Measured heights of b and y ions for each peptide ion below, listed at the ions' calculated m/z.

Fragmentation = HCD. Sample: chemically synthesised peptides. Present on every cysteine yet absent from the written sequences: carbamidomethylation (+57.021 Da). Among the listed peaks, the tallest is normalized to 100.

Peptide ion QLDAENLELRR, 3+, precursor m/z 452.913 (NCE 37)
175.1190 <61.0%> <y1>
222.6557 <21.0%> <y3^2>
242.1499 <2.0%> <b2>
343.7190 <11.0%> <y5^2>
400.7405 <47.0%> <y6^2>
444.3041 <10.0%> <y3>
465.2618 <29.0%> <y7^2>
500.7803 <100.0%> <y8^2>
558.2938 <90.0%> <y9^2>
573.3467 <6.0%> <y4>
614.8359 <8.0%> <y10^2>
686.4308 <2.0%> <y5>

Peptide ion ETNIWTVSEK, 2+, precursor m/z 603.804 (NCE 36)
147.1128 <22.0%> <y1>
231.0975 <12.0%> <b2>
276.1554 <14.0%> <y2>
345.1405 <17.0%> <b3>
363.1874 <78.0%> <y3>
458.2245 <2.0%> <b4>
462.2558 <40.0%> <y4>
563.3035 <72.0%> <y5>
749.3828 <100.0%> <y6>
862.4669 <15.0%> <y7>
976.5098 <17.0%> <y8>

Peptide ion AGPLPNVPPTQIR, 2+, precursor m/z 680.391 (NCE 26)
175.1190 <3.0%> <y1>
226.1186 <31.0%> <b3>
339.2027 <20.0%> <b4>
436.2554 <3.0%> <b5>
511.2931 <47.0%> <y9^2>
550.2984 <4.0%> <b6>
614.3621 <3.0%> <y5>
616.3615 <12.0%> <y11^2>
644.8723 <4.0%> <y12^2>
649.3668 <28.0%> <b7>
711.4148 <81.0%> <y6>
746.4196 <2.0%> <b8>
810.4832 <6.0%> <y7>
924.5261 <6.0%> <y8>
1021.5789 <100.0%> <y9>
1134.6630 <3.0%> <y10>

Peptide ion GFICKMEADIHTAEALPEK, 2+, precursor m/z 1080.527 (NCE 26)
373.2082 <100.0%> <y3>
478.2119 <5.0%> <b4>
486.2922 <5.0%> <y4>
557.3293 <8.0%> <y5>
686.3719 <6.0%> <y6>
737.3473 <8.0%> <b6>
837.8843 <10.0%> <b15^2>
841.9246 <9.0%> <y15^2>
858.4567 <6.0%> <y8>
866.3899 <20.0%> <b7>
894.4264 <22.0%> <b16^2>
921.9399 <32.0%> <y16^2>
937.4270 <17.0%> <b8>
978.4819 <17.0%> <y17^2>
995.5156 <22.0%> <y9>
1007.4741 <7.0%> <b18^2>
1052.4540 <21.0%> <b9>
1108.5997 <17.0%> <y10>
1165.5381 <9.0%> <b10>
1223.6266 <10.0%> <y11>
1294.6637 <16.0%> <y12>
1302.5969 <10.0%> <b11>
1423.7063 <10.0%> <y13>
1474.6818 <6.0%> <b13>
1554.7468 <10.0%> <y14>
1787.8455 <23.0%> <b16>

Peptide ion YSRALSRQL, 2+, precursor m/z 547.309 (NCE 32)
132.1019 <8.0%> <y1>
251.1026 <13.0%> <b2>
260.1605 <9.0%> <y2>
296.1661 <2.0%> <b5^2>
407.2037 <26.0%> <b3>
416.2616 <5.0%> <y3>
417.7327 <100.0%> <b7^2>
422.2616 <15.0%> <y7^2>
465.7776 <12.0%> <y8^2>
478.2408 <6.0%> <b4>
481.7620 <41.0%> <b8^2>
503.2936 <31.0%> <y4>
591.3250 <27.0%> <b5>
616.3777 <26.0%> <y5>
678.3569 <16.0%> <b6>
687.4148 <71.0%> <y6>
834.4581 <8.0%> <b7>

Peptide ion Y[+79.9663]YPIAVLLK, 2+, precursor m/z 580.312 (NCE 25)
147.1128 <3.0%> <y1>
260.1969 <2.0%> <y2>
373.2809 <5.0%> <y3>
377.2653 <57.0%> <y7^2>
407.1003 <11.0%> <b2>
458.7969 <4.0%> <y8^2>
472.3493 <3.0%> <y4>
504.1530 <1.0%> <b3>
543.3865 <13.0%> <y5>
617.2371 <1.0%> <b4>
656.4705 <5.0%> <y6>
688.2742 <2.0%> <b5>
753.5233 <100.0%> <y7>
787.3426 <2.0%> <b6>